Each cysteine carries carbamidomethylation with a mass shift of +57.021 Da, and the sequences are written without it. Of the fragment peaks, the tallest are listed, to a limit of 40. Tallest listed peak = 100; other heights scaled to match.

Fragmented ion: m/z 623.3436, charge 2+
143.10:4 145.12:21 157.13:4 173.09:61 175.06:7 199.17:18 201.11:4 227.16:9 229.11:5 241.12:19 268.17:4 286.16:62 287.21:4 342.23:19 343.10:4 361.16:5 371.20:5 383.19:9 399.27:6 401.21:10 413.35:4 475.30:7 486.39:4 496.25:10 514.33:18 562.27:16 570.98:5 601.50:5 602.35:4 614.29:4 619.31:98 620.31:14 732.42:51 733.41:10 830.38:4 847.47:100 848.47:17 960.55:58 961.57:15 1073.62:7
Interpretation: TAIIDIGSNSVR
Confidence in the match: confident
Close rivals: n/a
Mods: none; Molecular formula: C52H92N16O19; Calculated monoisotopic mass: 1244.6725 Da; Precursor error: +0.1 ppm; Intensity explained: 83%; Bond coverage: 9 of 11; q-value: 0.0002; Stretches of unproven order: T1-A2, S10-V11
Peak assignments:
mz,ion
145.12,a2
157.13,y1-H2O
173.09,b2
175.06,y1
268.17,b3-H2O
286.16,b3
361.16,y3
371.20,a4
399.27,b4
475.30,y4
486.39,a5
496.25,b5-H2O
514.33,b5
562.27,y5
614.29,p-H2O++
619.31,y6
620.31,y6 iso1
732.42,y7
733.41,y7 iso1
830.38,y8-NH3
847.47,y8
848.47,y8 iso1
960.55,y9
961.57,y9 iso1
1073.62,y10

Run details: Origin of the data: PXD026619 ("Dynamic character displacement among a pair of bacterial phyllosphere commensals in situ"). The study's record names Rhizobium sp. Leaf68 and Sphingomonas sp. Leaf257. Protease: trypsin. Spectra from Orbitrap Fusion, fragmentation method HCD. Fragment tolerance: 0.5 m/z.